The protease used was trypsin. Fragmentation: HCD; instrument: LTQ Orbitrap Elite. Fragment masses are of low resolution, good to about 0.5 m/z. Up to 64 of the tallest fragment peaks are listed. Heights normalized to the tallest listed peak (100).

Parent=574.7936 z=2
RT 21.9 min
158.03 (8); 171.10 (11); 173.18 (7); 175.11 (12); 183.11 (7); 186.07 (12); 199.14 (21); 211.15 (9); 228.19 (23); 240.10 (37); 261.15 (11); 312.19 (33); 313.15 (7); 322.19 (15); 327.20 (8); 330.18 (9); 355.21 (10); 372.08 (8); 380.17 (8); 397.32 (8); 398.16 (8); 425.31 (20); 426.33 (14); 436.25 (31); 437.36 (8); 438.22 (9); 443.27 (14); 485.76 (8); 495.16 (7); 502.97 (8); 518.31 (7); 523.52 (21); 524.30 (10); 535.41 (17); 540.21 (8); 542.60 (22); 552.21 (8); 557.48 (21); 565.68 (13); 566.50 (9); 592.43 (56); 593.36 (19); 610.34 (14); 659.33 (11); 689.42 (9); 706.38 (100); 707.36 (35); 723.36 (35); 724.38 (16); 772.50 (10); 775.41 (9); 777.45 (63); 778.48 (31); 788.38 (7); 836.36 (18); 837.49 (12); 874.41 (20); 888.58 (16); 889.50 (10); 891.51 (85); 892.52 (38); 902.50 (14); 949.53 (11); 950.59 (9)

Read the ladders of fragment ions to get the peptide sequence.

Taking the precursor at m/z 574.7936 with its charge of 2+, we get a neutral mass of 1147.573 Da.

y series, reading in from the C-terminus, initial value water plus a proton (19.018):
y1 175.11: +156.09 = R
y2 322.19: +147.08 = F
y3 436.25: +114.06 = N
y4 535.41: +99.16 = V
y5 592.43: +57.02 = G
y6 706.38: +113.95 = N
y7 777.45: +71.07 = A
y8 891.51: +114.06 = N
Step from the last y ion to MH+: 257.07 = possibly A + W, or E + K/Q, or R + T

That gives [gap 257.07]NANGVNFR; these steps do not settle the rest.

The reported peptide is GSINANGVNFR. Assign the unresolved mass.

Gap 257.07 -> GSI (257.138)
The whole peptide comes to 1147.573 Da, against 1147.573 measured.

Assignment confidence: 99%
Identified fragments:
706.38: y6
891.51: y8
777.45: y7
592.43: y5
892.52: y8 isotope
240.10: b3-H2O
707.36: y6 isotope
436.25: y3
778.48: y7 isotope
425.31: b5-H2O
593.36: y5 isotope
535.41: y4
322.19: y2
443.27: b5
175.11: y1
355.21: b4-NH3
689.42: y6-NH3
502.97: y9++
437.36: y3 isotope
540.21: b6-NH3
518.31: y4-NH3